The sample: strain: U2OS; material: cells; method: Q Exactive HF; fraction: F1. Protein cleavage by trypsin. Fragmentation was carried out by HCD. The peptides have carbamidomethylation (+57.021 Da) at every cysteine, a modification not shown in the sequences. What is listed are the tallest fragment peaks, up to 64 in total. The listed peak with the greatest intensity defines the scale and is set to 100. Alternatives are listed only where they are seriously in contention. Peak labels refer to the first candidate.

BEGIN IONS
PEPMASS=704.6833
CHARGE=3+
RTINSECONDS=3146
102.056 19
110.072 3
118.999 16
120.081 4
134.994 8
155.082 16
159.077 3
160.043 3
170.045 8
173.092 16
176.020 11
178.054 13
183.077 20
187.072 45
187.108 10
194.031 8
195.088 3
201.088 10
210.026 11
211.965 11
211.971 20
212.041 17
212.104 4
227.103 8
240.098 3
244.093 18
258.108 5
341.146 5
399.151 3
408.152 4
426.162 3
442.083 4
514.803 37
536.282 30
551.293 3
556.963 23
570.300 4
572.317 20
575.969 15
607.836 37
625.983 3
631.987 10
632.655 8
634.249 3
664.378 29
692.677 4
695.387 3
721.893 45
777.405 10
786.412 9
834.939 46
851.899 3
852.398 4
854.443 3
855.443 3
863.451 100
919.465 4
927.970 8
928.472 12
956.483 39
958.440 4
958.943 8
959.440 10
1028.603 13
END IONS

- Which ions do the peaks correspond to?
  y9 (1028.603), y9^2+ (514.803), y10^2+ (572.317), y11^2+ (607.836), y12^2+ (664.378), y13^2+ (721.893), y14^2+ (786.412), y15^2+ (834.939), y16^2+ (863.451), y17^2+ (927.970), y18^2+ (956.483), b2 (201.088), b3 (258.108), y14-H2O^2+ (777.405), y16-H2O^2+ (854.443), y17-NH3^2+ (919.465), b2-H2O (183.077), b3-H2O (240.098), b5-H2O (426.162), a1 (102.056), a2 (173.092), internal GP (155.082), internal GE-CO (159.077), internal GE (187.072), internal GGP (212.104), internal PE (227.103), internal GEG (244.093), internal GEGP (341.146), internal GPED (399.151), y17^2+ isotope (928.472)

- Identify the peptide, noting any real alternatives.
  EAGEGPEDLADGGPLLYRPR [firm, 99%]

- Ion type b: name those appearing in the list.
  b2 and b3.

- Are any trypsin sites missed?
  Missed cleavages: none.

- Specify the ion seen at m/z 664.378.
  Assignment for m/z 664.378: y12^2+, i.e. the last 12 residues (LADGGPLLYRPR), charge 2+.

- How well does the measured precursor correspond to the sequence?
  Error in ppm: -0.1 (calculated m/z 704.6834).